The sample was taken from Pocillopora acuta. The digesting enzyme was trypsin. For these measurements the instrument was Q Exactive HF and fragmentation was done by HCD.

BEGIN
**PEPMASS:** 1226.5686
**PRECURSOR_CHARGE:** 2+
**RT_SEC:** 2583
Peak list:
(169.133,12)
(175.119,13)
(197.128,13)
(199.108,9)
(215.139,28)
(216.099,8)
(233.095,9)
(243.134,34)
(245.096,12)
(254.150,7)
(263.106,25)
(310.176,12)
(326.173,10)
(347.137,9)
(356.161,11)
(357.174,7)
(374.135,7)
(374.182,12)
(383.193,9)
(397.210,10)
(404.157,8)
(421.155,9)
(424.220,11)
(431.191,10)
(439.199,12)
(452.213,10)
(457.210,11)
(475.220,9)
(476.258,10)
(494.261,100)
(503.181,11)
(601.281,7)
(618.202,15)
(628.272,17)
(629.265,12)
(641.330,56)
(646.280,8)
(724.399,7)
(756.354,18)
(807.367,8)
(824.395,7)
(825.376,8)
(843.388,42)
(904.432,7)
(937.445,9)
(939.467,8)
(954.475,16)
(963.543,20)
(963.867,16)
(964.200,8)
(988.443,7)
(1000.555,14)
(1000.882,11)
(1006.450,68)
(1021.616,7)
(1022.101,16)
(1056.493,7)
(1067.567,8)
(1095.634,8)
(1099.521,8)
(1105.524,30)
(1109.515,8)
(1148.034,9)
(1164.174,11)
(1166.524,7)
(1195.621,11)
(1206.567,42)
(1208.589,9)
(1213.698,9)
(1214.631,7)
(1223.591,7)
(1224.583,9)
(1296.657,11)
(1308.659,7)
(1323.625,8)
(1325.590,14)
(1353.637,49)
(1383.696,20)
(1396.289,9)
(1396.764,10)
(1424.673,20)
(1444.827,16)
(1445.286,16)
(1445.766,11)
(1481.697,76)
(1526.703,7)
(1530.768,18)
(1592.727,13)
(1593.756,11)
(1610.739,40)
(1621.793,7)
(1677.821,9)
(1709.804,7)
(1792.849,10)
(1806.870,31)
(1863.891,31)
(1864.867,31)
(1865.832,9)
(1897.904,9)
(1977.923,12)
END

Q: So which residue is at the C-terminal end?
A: The residue is lysine (K).

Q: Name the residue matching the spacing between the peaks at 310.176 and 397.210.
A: A residue mass of 87.032, that of serine (S), matches the observed gap of 87.034.

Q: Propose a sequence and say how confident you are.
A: EIMTNGPVEGAFTVYSDFPSYK
Est. probability: 0.99

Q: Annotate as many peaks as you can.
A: 310.18 = y_2 | 397.21 = y_3 | 494.26 = y_4 | 641.33 = y_5 | 756.35 = y_6 | 843.39 = y_7 | 1006.45 = y_8 | 1105.52 = y_9 | 1206.57 = y_10 | 1353.64 = y_11 | 1424.67 = y_12 | 1481.70 = y_13 | 1610.74 = y_14 | 1709.80 = y_15 | 1806.87 = y_16 | 1863.89 = y_17 | 1977.92 = y_18 | 243.13 = b_2 | 475.22 = b_4 | 646.28 = b_6 | 988.44 = y_8-H2O | 356.16 = b_3-H2O | 457.21 = b_4-H2O | 628.27 = b_6-H2O | 629.27 = b_6-NH3 | 824.40 = b_8-H2O | 825.38 = b_8-NH3 | 1592.73 = b_15-NH3 | 215.14 = a_2 | 169.13 = PV-CO internal | 197.13 = PV internal | 216.10 = TN internal | 233.10 = MT internal | 254.15 = GPV internal | 326.17 = PVE internal | 347.14 = MTN internal | 383.19 = GPVE internal | 404.16 = MTNG internal

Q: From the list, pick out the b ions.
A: b2, b4 and b6.

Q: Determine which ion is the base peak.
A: The ion at m/z 494.261 is y_4, corresponding to the last 4 residues (PSYK), charge 1+.